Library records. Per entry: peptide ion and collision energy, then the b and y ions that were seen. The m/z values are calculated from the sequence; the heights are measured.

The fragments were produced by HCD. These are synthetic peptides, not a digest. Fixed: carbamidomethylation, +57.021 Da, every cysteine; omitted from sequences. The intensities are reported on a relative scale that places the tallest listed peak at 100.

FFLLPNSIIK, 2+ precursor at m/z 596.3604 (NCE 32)
BEGIN PEAKS
147.113 : 3 = y1
260.197 : 3 = y2
295.144 : 81 = b2
336.208 : 5 = y6^2+
373.281 : 2 = y3
392.750 : 1 = y7^2+
408.228 : 29 = b3
460.313 : 3 = y4
521.312 : 1 = b4
522.826 : 1 = y9^2+
574.356 : 3 = y5
671.409 : 100 = y6
784.493 : 37 = y7
819.440 : 1 = b7
897.577 : 59 = y8
932.524 : 1 = b8
1044.645 : 6 = y9
END PEAKS

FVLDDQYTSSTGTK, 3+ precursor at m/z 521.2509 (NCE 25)
BEGIN PEAKS
147.113 : 6 = y1
247.144 : 100 = b2
290.650 : 6 = y6^2+
305.182 : 7 = y3
341.174 : 8 = y7^2+
360.228 : 11 = b3
475.255 : 51 = b4
493.262 : 26 = y5
580.294 : 63 = y6
590.282 : 15 = b5
658.304 : 13 = y12^2+
681.341 : 67 = y7
718.341 : 73 = b6
844.405 : 25 = y8
881.404 : 22 = b7
END PEAKS

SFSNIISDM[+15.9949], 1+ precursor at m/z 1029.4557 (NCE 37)
BEGIN PEAKS
166.053 : 48 = y1
235.108 : 100 = b2
281.080 : 30 = y2
322.140 : 24 = b3
368.112 : 20 = y3
436.183 : 27 = b4
481.196 : 5 = y4
549.267 : 37 = b5
662.351 : 1 = b6
END PEAKS

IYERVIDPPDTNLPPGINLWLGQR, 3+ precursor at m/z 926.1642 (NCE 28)
BEGIN PEAKS
175.119 : 1 = y1
277.155 : 1 = b2
303.178 : 1 = y2
360.199 : 3 = y3
473.283 : 2 = y4
493.769 : 1 = b8^2+
562.298 : 1 = b4
577.327 : 5 = y10^2+
599.809 : 1 = b10^2+
625.854 : 100 = y11^2+
650.333 : 4 = b11^2+
659.362 : 3 = y5
661.367 : 1 = b5
682.396 : 1 = y12^2+
707.354 : 7 = b12^2+
763.896 : 17 = b13^2+
772.446 : 1 = y6
774.451 : 6 = b6
812.422 : 3 = b14^2+
860.949 : 1 = b15^2+
886.489 : 4 = y7
889.478 : 44 = b7
944.507 : 5 = y17^2+
946.002 : 1 = b17^2+
986.531 : 2 = b8
999.573 : 1 = y8
1056.595 : 1 = y9
1059.565 : 1 = b19^2+
1153.648 : 12 = y10
1198.610 : 2 = b10
1209.147 : 1 = b21^2+
1250.700 : 36 = y11
1299.658 : 1 = b11
1363.784 : 1 = y12
1413.701 : 3 = b12
1477.827 : 1 = y13
1526.785 : 9 = b13
END PEAKS

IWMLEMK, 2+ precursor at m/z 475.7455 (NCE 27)
BEGIN PEAKS
147.113 : 6 = y1
278.153 : 15 = y2
300.171 : 28 = b2
407.196 : 7 = y3
419.204 : 5 = y6^2+
431.211 : 3 = b3
520.280 : 16 = y4
651.320 : 100 = y5
837.400 : 61 = y6
END PEAKS

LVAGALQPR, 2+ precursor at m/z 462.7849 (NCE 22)
BEGIN PEAKS
175.119 : 1 = y1
213.160 : 39 = b2
272.172 : 6 = y2
284.197 : 7 = b3
292.679 : 1 = y5^2+
321.190 : 1 = y6^2+
341.218 : 1 = b4
356.709 : 8 = y7^2+
400.230 : 4 = y3
406.243 : 4 = y8^2+
412.255 : 2 = b5
513.314 : 9 = y4
525.340 : 2 = b6
584.352 : 4 = y5
641.373 : 19 = y6
653.398 : 2 = b7
712.410 : 100 = y7
811.478 : 4 = y8
END PEAKS

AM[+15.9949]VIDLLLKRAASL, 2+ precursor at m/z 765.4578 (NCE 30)
BEGIN PEAKS
132.102 : 6 = y1
219.080 : 100 = b2
219.134 : 7 = y2
318.148 : 92 = b3
431.232 : 13 = b4
492.832 : 9 = y9^2+
517.309 : 40 = y5
546.259 : 25 = b5
550.345 : 13 = y10^2+
585.357 : 4 = b10^2+
606.887 : 31 = y11^2+
620.876 : 6 = b11^2+
645.404 : 46 = y6
656.422 : 51 = y12^2+
659.343 : 16 = b6
699.911 : 7 = b13^2+
729.939 : 11 = y13^2+
758.488 : 60 = y7
772.427 : 11 = b7
871.572 : 58 = y8
885.511 : 4 = b8
984.656 : 50 = y9
1099.683 : 92 = y10
1169.708 : 2 = b10
1212.767 : 51 = y11
1311.836 : 30 = y12
END PEAKS

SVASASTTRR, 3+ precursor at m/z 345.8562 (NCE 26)
BEGIN PEAKS
175.119 : 5 = y1
187.108 : 7 = b2
310.677 : 1 = y5^2+
346.196 : 7 = y6^2+
389.712 : 16 = y7^2+
425.230 : 100 = y8^2+
474.765 : 3 = y9^2+
END PEAKS